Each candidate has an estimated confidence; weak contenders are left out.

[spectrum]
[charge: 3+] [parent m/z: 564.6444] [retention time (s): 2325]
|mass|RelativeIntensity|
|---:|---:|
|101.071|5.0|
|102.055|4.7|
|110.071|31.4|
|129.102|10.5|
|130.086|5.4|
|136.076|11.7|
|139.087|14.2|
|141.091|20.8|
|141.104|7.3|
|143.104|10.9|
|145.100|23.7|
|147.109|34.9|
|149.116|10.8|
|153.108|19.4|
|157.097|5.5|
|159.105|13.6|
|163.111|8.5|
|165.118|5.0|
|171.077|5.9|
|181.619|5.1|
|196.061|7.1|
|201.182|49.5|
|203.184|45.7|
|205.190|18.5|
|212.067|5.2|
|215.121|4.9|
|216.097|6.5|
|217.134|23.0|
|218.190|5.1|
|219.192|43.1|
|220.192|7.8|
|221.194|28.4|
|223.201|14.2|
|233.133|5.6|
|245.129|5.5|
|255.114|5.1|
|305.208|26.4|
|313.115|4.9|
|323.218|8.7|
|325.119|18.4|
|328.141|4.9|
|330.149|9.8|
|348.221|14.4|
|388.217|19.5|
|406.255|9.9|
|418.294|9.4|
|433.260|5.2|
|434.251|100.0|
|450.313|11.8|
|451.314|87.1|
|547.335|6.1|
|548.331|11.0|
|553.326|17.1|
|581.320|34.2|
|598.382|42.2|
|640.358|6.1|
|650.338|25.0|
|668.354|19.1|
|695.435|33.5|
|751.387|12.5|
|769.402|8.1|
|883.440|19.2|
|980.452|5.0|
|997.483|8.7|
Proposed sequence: (itraq8)-EFSTNNPFK(itraq8) [99%]
Modified residues: an iTRAQ 8-plex tag on the N-terminus and an iTRAQ 8-plex tag on K9
Theoretical neutral mass: 1690.9140 Da
Precursor error: -1.5 ppm
Intensity explained: 43%
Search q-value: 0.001
Measured neutral mass: 1690.911 Da
Stretches of unproven order: none
Peaks accounted for:
y1 +K(itraq8): 451.314
y2 +F: 598.382
y3 +P: 695.435
y3++: 348.221
b1 +(itraq8)-E: 434.251
b2 +F: 581.320
b3 +S: 668.354
b4 +T: 769.402
b5 +N: 883.440
b6 +N: 997.483
b3-H2O: 650.338
b4-H2O: 751.387
b6-NH3: 980.452
a1: 406.255
a2: 553.326
a3: 640.358
immonium E: 102.055
tag ion: 305.208

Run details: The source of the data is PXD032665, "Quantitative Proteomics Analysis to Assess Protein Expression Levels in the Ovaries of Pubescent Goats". Source species: Capra hircus. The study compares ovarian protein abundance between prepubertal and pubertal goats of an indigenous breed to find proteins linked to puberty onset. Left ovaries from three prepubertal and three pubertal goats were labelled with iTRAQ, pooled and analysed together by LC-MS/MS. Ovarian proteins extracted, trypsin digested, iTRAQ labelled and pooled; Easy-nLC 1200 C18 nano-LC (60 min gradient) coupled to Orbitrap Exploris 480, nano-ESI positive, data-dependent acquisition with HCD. Sample details: strain: Anhui white goat; material: ovary; itraq mix: prepubertal and pubertal ovaries. Cleaved with trypsin.